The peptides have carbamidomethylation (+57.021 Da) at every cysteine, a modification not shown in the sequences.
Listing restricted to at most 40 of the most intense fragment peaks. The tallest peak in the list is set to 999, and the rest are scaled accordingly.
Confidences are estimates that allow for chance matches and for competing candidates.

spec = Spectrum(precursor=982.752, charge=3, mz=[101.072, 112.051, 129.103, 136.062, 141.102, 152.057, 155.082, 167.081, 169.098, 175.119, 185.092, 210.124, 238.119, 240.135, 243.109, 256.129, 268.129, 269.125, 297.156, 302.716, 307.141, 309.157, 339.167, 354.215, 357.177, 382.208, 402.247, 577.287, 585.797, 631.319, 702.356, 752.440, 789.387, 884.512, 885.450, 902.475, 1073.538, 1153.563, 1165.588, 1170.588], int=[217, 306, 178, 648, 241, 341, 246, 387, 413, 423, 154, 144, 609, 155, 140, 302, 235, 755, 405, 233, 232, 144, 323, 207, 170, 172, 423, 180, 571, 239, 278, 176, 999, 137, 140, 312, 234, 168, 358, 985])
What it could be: no reliable match
Precursor neutral mass: 2945.234 Da

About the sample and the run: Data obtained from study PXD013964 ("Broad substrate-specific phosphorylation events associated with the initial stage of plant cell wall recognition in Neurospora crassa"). Sampled organism(s): Neurospora crassa. The sample: strain: FGSC 2489; genotype: wild type; medium: Vogel's salts, pre-grown on 2% sucrose; treatment: no carbon; time: 1 hour; extract: IMAC phosphopeptide enrichment. Instrument of acquisition: Q Exactive.